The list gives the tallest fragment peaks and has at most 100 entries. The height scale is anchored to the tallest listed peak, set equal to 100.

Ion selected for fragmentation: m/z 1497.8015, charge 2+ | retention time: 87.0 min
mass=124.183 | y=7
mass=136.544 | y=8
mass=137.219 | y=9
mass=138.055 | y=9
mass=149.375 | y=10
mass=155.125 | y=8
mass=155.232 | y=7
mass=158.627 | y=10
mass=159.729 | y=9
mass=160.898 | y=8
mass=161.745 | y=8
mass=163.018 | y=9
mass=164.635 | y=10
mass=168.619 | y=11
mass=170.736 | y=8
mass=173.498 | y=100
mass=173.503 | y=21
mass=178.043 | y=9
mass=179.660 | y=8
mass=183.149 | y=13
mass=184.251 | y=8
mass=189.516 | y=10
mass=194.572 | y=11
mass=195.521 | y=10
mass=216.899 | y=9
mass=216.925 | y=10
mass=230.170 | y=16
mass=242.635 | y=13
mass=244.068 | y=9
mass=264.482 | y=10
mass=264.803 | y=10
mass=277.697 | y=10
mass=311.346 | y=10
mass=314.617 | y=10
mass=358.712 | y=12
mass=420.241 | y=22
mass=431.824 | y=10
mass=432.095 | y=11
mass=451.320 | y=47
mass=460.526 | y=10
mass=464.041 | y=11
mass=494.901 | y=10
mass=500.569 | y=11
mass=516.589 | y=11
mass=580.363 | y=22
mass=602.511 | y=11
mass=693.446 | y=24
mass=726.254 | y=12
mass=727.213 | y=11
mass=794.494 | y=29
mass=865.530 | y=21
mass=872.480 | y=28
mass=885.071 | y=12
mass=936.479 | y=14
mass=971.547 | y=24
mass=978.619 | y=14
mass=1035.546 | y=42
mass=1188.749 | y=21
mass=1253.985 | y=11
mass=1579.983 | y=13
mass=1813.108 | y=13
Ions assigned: y1 +K[TMTpro] = 451.320, y2 +E = 580.363, y3 +L = 693.446, y4 +T = 794.494, y5 +A = 865.530, y6 +L = 978.619, y8 +PL = 1188.749, b1 +[TMTpro]-D = 420.241, b5 = 936.479, b6 +V = 1035.546, b5-CH4SO = 872.480, b6-CH4SO = 971.547
Leading candidate: [TMTpro]-DQM[Oxidation]LQVQNSTEPDPLLATLEK[TMTpro]
Certainty: 99%
Also possible: -
Explained intensity: 34%
Cleavages seen: 10 of 20
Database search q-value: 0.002
Precursor neutral mass: 2993.588 Da
Order not fixed by the main ion series: Q2-Q5, Q7-D13, P14-L15

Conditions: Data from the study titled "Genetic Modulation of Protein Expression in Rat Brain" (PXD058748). Sample: Rattus norvegicus. The proteins were cleaved with trypsin. The measurements used Orbitrap Fusion as the mass spectrometer and HCD for fragmentation.